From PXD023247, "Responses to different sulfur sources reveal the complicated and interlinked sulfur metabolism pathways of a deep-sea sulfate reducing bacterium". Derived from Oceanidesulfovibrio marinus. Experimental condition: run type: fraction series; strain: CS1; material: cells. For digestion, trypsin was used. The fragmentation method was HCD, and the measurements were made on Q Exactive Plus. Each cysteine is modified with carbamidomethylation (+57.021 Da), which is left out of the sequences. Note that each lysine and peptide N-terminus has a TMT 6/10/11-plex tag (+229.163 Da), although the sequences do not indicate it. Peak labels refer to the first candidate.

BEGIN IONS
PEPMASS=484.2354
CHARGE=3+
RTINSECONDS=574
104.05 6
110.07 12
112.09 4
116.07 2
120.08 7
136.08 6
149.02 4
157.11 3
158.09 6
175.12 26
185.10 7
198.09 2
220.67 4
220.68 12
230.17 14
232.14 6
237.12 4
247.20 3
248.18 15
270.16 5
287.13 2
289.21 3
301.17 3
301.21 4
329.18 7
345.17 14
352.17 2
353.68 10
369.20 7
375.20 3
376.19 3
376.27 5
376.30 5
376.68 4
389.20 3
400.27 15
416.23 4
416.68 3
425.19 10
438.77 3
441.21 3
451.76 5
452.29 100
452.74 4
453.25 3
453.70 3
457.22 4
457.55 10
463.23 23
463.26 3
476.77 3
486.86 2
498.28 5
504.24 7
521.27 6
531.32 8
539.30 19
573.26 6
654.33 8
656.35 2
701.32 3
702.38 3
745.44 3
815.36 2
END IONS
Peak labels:
mz,ion
104.05,M immonium
110.07,H immonium
112.09,R-NH3 immonium
120.08,F immonium
157.11,y1-H2O
158.09,y1-NH3
175.12,y1
185.10,y3++
230.17,whole tag
232.14,y2
270.16,y5++
352.17,y3-NH3
369.20,y3
504.24,b2
539.30,y5
What it could be: {"CNM[+15.9949]FNGLHGR": "probable, 95%"}
Modified residues: oxidation on M3
Chemical formula: C57[13C]4H96N19[15N]O17S2
Calculated monoisotopic mass: 1449.6808 Da
Error: +2.4 ppm
Bond coverage: 5 of 9
Measured neutral mass: 1449.684 Da
Stretches of unproven order: C1-N2, M3-N5, G6-L7